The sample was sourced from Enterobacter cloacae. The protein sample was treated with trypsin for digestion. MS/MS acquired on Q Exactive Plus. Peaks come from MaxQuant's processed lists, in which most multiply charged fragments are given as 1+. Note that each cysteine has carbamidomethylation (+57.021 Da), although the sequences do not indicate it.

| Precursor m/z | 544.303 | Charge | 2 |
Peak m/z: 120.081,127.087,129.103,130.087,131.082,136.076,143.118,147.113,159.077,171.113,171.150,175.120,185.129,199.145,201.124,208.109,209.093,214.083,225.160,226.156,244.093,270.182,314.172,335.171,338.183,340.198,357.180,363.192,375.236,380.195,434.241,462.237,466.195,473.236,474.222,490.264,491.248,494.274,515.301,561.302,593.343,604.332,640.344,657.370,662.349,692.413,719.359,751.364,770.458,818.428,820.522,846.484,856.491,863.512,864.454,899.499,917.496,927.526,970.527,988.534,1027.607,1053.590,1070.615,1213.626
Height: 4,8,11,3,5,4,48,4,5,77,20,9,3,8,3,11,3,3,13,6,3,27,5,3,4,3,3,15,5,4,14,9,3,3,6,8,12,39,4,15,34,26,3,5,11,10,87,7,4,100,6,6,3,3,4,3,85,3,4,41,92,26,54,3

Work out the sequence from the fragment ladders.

A neutral mass of 1086.591 Da follows from the precursor at m/z 544.303 with charge 2+.

y ions in order from the C-terminus, measured from water plus a proton (19.018):
y1 147.113: +128.095 = K
y3 363.192: +216.079 = a gap (could be D + T, or E + S, in either order)
y4 491.248: +128.056 = Q
y5 604.332: +113.084 = L/I
y6 719.359: +115.027 = D
y7 818.428: +99.069 = V
y8 917.496: +99.068 = V
y9 988.534: +71.038 = A
Beyond the last y ion, up to the whole peptide (MH+): 99.06 = V

b ions in order from the N-terminus, measured from a proton (1.007):
b2 171.113: +170.106 = a gap (could be A + V, or G + L/I, in either order)
b3 270.182: +99.069 = V

Partial sequence: VAVVDLQ[216.079]K. L is written for L/I.

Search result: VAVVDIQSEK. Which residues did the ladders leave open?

SE weighs 216.075, for the gap of 216.079.
Whole peptide: calculated 1086.592 Da, measured 1086.591.

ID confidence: almost certain, 99%
Fragment annotation: [(147.113, "y1"), (363.192, "y3"), (491.248, "y4"), (604.332, "y5"), (719.359, "y6"), (818.428, "y7"), (917.496, "y8"), (988.534, "y9"), (171.113, "b2"), (270.182, "b3"), (129.103, "y1-H2O"), (130.087, "y1-NH3"), (473.236, "y4-H2O"), (474.222, "y4-NH3"), (970.527, "y9-H2O"), (143.118, "a2"), (171.150, "internal-VV-CO"), (199.145, "internal-VV"), (314.172, "internal-VVD"), (357.180, "internal-DIQ")]